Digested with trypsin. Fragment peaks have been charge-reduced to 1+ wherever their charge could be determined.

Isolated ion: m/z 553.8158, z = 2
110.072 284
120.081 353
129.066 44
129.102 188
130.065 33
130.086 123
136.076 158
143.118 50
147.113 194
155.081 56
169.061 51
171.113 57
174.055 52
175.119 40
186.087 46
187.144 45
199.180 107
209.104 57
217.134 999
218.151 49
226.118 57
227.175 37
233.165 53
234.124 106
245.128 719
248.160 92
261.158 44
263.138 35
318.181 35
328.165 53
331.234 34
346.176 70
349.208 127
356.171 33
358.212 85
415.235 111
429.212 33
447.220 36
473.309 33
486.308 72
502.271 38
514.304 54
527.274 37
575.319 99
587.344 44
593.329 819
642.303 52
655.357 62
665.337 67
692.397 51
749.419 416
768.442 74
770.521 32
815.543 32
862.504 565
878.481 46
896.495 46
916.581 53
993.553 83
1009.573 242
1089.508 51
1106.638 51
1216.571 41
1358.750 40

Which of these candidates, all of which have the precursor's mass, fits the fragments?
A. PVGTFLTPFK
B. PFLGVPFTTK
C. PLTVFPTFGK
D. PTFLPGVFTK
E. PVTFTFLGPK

B, sequence PFLGVPFTTK. How many b and y ions does each candidate match? 3 for A, 12 for B, 3 for C, 4 for D and 2 for E.

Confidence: 99%
Ions assigned:
| m/z | ion |
|---|---|
| 217.134 | a2+ |
| 593.329 | y5+ |
| 245.128 | b2+ |
| 862.504 | y8+ |
| 749.419 | y7+ |
| 120.081 | imm(F) |
| 1009.573 | y9+ |
| 147.113 | y1+ |
| 129.102 | y1-H2O+ |
| 349.208 | y3+ |
| 130.086 | y1-NH3+ |
| 415.235 | b4+ |
| 575.319 | y5-H2O+ |
| 248.160 | y2+ |
| 358.212 | b3+ |
| 486.308 | a5+ |
| 346.176 | internal-PFT |
| 171.113 | internal-LG |
| 514.304 | b5+ |
| 233.165 | internal-FL-CO |
| 328.165 | internal-PFT-H2O |
| 692.397 | y6+ |
| 143.118 | internal-LG-CO |
| 261.158 | internal-FL |
| 318.181 | internal-FLG |